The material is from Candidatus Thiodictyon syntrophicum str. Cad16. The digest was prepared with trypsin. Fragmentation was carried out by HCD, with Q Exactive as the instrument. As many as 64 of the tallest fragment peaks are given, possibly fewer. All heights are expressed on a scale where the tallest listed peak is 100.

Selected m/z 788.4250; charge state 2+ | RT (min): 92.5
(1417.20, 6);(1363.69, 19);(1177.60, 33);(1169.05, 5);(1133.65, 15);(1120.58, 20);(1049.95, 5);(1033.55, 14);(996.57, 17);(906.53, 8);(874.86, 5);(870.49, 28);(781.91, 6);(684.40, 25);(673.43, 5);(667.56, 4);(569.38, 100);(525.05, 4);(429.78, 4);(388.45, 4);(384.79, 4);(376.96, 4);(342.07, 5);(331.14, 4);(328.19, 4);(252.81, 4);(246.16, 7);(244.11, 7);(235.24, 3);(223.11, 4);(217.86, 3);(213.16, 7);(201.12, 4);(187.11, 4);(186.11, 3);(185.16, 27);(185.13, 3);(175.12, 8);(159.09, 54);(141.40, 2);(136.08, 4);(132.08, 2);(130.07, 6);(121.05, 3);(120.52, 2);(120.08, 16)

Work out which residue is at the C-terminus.
Arginine, written R.

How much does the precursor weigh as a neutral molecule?
The neutral mass is 1574.835 Da, from (m/z − 1.00728) × 2.

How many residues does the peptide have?
Peptide length = 13 residues.

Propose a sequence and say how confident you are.
#1 VIWGSYWDPLIAR (prob. 90%)

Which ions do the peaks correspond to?
569.38 y(5); 159.09 W immonium; 1177.60 y(10); 870.49 y(7); 185.16 a(2); 684.40 y(6); 1120.58 y(9); 1363.69 y(11); 1033.55 y(8); 175.12 y(1); 213.16 b(2); 246.16 y(2); 244.11 int. WG; 331.14 int. WGS; 136.08 Y immonium; 185.13 int. IA

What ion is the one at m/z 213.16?
Identity of m/z 213.16: b(2) - the first 2 residues (VI), charge 1+.